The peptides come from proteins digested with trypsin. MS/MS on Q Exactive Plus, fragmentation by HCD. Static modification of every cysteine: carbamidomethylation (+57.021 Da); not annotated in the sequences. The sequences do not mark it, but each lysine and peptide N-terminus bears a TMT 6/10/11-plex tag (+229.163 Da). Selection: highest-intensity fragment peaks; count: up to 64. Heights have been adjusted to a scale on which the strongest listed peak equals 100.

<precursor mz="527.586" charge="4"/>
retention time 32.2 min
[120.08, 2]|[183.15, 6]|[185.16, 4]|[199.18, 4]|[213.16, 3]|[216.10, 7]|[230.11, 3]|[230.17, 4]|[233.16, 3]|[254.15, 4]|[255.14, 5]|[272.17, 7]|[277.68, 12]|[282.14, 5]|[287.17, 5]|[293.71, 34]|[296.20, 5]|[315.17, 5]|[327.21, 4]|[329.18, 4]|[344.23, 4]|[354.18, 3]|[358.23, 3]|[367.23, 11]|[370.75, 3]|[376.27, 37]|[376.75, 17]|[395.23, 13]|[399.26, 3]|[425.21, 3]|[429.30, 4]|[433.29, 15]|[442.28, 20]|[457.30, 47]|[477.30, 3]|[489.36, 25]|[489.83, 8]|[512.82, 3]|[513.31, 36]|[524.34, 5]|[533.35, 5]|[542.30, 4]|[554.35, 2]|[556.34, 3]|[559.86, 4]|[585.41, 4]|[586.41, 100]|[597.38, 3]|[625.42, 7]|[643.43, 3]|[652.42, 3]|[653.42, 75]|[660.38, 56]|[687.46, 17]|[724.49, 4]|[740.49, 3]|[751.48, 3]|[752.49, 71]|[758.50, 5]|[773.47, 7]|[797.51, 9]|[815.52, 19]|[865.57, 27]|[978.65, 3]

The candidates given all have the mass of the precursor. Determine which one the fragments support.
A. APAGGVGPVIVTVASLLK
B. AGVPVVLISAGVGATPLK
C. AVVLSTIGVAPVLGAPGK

Answer B: AGVPVVLISAGVGATPLK.

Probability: 0.99
Ion assignments: int. VL-CO (185.16), int. VL (213.16), int. SAG (216.10), int. GAT (230.11), whole tag (230.17), int. GVP (254.15), y3²⁺ (293.71), int. VPV (296.20), int. SAGV (315.17), int. ISAG (329.18), y4²⁺ (344.23), b2 (358.23), y5-H2O²⁺ (370.75), y1 (376.27), y6-H2O²⁺ (399.26), a3 (429.30), b3 (457.30), y8-H2O²⁺ (477.30), y2 (489.36), y9-H2O²⁺ (512.82), y9-NH3²⁺ (513.31), b4 (554.35), y10-H2O²⁺ (556.34), y3 (586.41), a5 (625.42), b5 (653.42), y4 (687.46), a6 (724.49), y5-H2O (740.49), b6 (752.49), y5 (758.50), y6-H2O (797.51), y6 (815.52), b7 (865.57), b8 (978.65)